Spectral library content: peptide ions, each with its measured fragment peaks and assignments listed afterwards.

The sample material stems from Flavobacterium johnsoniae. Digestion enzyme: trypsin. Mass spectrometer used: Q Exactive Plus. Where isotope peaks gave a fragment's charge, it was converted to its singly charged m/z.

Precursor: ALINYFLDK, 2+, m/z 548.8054
84.0450 1
84.0814 7 imm K-NH3
86.0969 100 imm L/I
89.0602 3
97.8291 2
110.0714 2
120.0808 15 imm F
129.1022 10 y1-H2O
130.0860 4 y1-NH3
136.0756 5 imm Y
143.1175 1
147.1125 10 y1
157.1334 59 a2
167.0550 2
183.1137 1
185.1282 30 b2
187.1447 1
199.1799 6 int. LI-CO
200.1396 1 int. IN-CO
201.1229 1 int. LD-CO
211.1067 2
226.1181 1
227.1743 3 int. LI
228.1338 10 int. IN
229.1178 1 int. LD
231.8926 1
244.0936 1
250.1180 2 int. NY-CO
262.1391 14 y2
278.1131 4 int. NY
298.2117 3 b3
311.1394 2 int. YF
375.2245 11 y3
391.1973 8 y6-H2O^2
425.1817 12 int. NYF
460.9526 3
493.2448 3
500.3363 1
508.6882 1
521.2371 2
522.2265 1
522.2926 13 y4
538.2649 4 int. INYF
539.2473 2 int. YFLD
567.2337 1
591.0106 1
623.3331 1
649.6921 1
685.3536 17 y5
782.3693 6 y6-NH3
799.3968 47 y6
912.4802 40 y7
Conf.: confident

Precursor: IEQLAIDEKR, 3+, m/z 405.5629
84.0450 11 imm E-H2O
84.0812 21 imm K-NH3
85.0111 8
86.0968 100 imm L/I
87.0069 2
87.0557 5
88.0398 2 imm D
92.0168 20
94.0127 4
101.0711 6 imm Q
102.0552 4 imm E
108.9704 2
110.0712 4
120.0809 20
127.1114 3
129.0648 2
129.1020 21
130.0861 7
131.0815 6
136.0754 13
143.1179 7
147.0442 3
147.1123 18
149.0230 3
157.1332 31
159.0767 4
159.1126 3
175.1186 12 y1
178.0517 10
180.0486 4
185.1283 8
185.1645 15
187.1442 10
197.1276 3
200.1388 2
207.6278 2 y3-H2O^2
210.0244 6
214.1535 3
215.1381 11 a2
221.1526 3
240.0970 5
240.1347 3
262.1396 3
274.1441 3 y4^2
303.2127 4 y2
321.0879 2
341.1864 2
353.1810 2 b3-H2O
363.1380 4
366.2061 3 y6^2
477.7704 4 y8-H2O^2
478.2654 7 y8-NH3^2
547.2798 13 y4
570.3546 3
594.2979 2
595.3034 3
623.3080 3
624.3154 41
660.3649 9 y5
696.3533 9
731.4010 10 y6
746.4006 7
844.4850 6 y7
845.4681 11
Conf.: confident

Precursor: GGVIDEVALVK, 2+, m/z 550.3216
84.0813 5 imm K-NH3
86.0969 98 imm L/I
87.0556 4 a2
101.0712 1
102.0554 2 imm E
110.0713 3
112.0867 1
115.0502 3 b2
120.0808 9
129.1022 9 y1-H2O
130.0862 5 y1-NH3
136.0754 4
143.1175 3 int. VA-CO
147.1127 12 y1
159.0914 3
169.0969 7
171.1121 2 int. VA
175.1181 2
178.0522 1
185.1295 1 int. AL
185.1647 31 int. VI-CO
186.1238 8 a3
187.1435 3
201.1234 3 int. ID-CO
213.1595 14 int. VI
214.1183 55 b3
229.1174 5 int. ID
239.0945 2
245.0758 2 int. DE
246.1807 11 y2
284.1975 3 int. VAL
299.2075 6 a4
300.1527 4 int. EVA
327.2029 3 b4
329.1460 3
339.1638 2
344.1440 6 int. DEV
358.1612 2 int. IDE
359.2636 10 y3
413.2379 3 int. EVAL
415.1818 21 int. DEVA
425.2116 1
430.3013 14 y4
443.7619 1 y8^2
457.2282 3 int. VIDE
510.2517 2
528.2647 22
529.3704 11 y5
558.3004 2
580.3886 1
613.3522 2
627.3370 6
641.3458 5
650.3607 1
658.4126 23 y6
715.3528 2
716.3551 2
740.4158 2
771.3727 5
772.3824 17
773.4413 100 y7
884.4501 5
885.4647 17
886.5223 61 y8
Conf.: confident